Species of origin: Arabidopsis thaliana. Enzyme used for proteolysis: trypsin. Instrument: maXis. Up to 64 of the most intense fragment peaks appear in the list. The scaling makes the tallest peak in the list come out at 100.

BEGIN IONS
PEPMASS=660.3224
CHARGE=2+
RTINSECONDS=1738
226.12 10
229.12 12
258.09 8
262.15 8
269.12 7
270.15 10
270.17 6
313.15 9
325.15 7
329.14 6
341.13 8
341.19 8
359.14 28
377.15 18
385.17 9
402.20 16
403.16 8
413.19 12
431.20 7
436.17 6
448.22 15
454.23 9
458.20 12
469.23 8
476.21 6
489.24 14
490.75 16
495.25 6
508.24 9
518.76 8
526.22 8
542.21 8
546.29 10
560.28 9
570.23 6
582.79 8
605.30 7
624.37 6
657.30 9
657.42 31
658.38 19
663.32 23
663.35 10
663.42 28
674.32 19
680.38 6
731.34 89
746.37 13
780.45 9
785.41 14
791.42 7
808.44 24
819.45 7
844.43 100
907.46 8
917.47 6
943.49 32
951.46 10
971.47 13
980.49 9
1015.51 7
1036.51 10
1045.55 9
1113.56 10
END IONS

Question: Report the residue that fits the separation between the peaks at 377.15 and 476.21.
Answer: gap=99.06; residue=valine (V); residue mass=99.07

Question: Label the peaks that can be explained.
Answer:
489.24 → y4
560.28 → y5 +A
674.32 → y6 +N
731.34 → y7 +G
844.43 → y8 +L
943.49 → y9 +V
377.15 → b4
476.21 → b5 +V
657.30 → y6-NH3
258.09 → b3-H2O
359.14 → b4-H2O
458.20 → b5-H2O
448.22 → a5

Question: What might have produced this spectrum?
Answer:
#1 GSMTVLGNAANER: 99%